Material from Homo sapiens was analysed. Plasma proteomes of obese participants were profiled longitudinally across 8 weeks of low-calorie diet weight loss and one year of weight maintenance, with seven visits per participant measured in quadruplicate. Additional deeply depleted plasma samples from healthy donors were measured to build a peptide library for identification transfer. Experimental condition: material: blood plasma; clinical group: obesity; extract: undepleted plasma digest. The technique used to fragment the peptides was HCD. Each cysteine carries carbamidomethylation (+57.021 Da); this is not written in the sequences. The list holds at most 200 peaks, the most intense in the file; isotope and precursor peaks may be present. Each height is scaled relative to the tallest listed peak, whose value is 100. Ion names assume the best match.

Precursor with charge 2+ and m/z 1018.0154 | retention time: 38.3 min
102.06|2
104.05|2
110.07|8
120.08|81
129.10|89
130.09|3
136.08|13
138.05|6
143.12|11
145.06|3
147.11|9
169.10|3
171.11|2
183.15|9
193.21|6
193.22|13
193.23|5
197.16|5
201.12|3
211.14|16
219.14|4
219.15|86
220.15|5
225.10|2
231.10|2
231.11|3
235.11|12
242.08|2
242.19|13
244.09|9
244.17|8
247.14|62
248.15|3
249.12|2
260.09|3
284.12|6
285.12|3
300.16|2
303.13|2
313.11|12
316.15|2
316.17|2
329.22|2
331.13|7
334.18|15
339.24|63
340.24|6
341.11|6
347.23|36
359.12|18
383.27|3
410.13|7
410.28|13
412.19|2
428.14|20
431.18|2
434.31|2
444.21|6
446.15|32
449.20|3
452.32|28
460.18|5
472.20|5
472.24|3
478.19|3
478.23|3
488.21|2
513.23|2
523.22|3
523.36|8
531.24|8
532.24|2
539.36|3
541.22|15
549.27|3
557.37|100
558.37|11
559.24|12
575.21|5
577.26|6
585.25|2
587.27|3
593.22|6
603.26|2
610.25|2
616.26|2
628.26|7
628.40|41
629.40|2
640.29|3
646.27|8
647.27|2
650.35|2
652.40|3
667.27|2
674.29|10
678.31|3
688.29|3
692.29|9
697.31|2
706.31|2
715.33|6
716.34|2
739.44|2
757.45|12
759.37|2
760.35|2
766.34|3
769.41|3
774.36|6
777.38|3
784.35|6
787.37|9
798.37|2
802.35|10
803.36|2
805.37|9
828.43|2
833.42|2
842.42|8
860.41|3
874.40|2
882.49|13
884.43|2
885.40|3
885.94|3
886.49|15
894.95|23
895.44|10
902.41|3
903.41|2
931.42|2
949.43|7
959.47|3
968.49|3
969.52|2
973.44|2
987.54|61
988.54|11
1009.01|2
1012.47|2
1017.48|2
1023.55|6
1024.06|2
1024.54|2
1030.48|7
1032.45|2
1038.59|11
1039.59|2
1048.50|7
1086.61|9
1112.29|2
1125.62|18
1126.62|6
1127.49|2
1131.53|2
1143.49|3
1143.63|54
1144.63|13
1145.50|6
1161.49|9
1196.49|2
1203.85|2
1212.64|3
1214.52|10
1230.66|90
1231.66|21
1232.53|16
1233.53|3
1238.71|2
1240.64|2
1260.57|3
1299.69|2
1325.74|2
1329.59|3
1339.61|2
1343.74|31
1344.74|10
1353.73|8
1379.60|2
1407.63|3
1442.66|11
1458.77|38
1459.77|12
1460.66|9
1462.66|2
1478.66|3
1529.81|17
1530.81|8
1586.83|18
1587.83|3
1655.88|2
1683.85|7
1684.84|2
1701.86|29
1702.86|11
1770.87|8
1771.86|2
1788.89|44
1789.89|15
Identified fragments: 219.14: y(2) | 347.23: y(3) | 557.37: y(5) | 628.40: y(6) | 757.45: y(7) | 886.49: y(8) | 987.54: y(9) | 1086.61: y(10) | 1143.63: y(11) | 1230.66: y(12) | 1343.74: y(13) | 1458.77: y(14) | 1529.81: y(15) | 1586.83: y(16) | 1701.86: y(17) | 1788.89: y(18) | 894.95: y(18)++ | 968.49: y(19)++ | 247.14: b(2) | 334.18: b(3) | 449.20: b(4) | 577.26: b(6) | 692.29: b(7) | 805.37: b(8) | 949.43: b(10) | 1048.50: b(11) | 1407.63: b(14) | 1478.66: b(15) | 201.12: y(2)-H2O | 329.22: y(3)-H2O | 539.36: y(5)-H2O | 739.44: y(7)-H2O | 969.52: y(9)-H2O | 1125.62: y(11)-H2O | 1212.64: y(12)-H2O | 1325.74: y(13)-H2O | 1683.85: y(17)-H2O | 842.42: y(17)-H2O++ | 1770.87: y(18)-H2O | 885.94: y(18)-H2O++ | 959.47: y(19)-H2O++ | 316.17: b(3)-H2O | 488.21: b(5)-H2O | 787.37: b(8)-H2O | 874.40: b(9)-H2O | 931.42: b(10)-H2O | 1030.48: b(11)-H2O | 1131.53: b(12)-H2O | 1260.57: b(13)-H2O | 1460.66: b(15)-H2O | 219.15: a(2) | 549.27: a(6) | 777.38: a(8) | 1009.01: parent-H2O++ | 145.06: int(SG) | 169.10: int(AP) | 183.15: int(PL-CO) | 211.14: int(PL) | 231.10: int(TE) | 235.11: int(FS) | 242.08: int(SN(deam)G-H2O) | 242.19: int(LK) | 244.09: int(N(deam)GA) | 260.09: int(SN(deam)G) | 300.16: int(ADL) | 316.15: int(DLS) | 331.13: int(SN(deam)GA) | 339.24: int(PLK) | 359.12: int(N(deam)GAD) | 410.28: int(APLK) | 431.18: int(TEEA) | 452.32: int(PLKL) | 102.06: imm. E | 120.08: imm. F | 220.15: a(2) 13C | 248.15: b(2) 13C | 340.24: int(PLK) 13C | 558.37: y(5) 13C | 629.40: y(6) 13C | 895.44: y(18)++ 13C | 988.54: y(9) 13C | 1126.62: y(11)-H2O 13C | 1144.63: y(11) 13C | 1231.66: y(12) 13C | 1344.74: y(13) 13C | 1459.77: y(14) 13C | 1530.81: y(15) 13C | 1587.83: y(16) 13C | 1702.86: y(17) 13C | 1789.89: y(18) 13C
First choice: VFSN(deam)GADLSGVTEEAPLKLS [confident]
Mods: deamidation on N4
Chemical formula: C89H143N21O33
Monoisotopic mass: 2034.0157 Da
Precursor error: +0.3 ppm
Backbone bonds with an ion: 17 of 19
Protein: Alpha-1-antitrypsin (SERPINA1, P01009)
Taxon: Homo sapiens
Order not fixed by the main ion series: P16-L17, L19-S20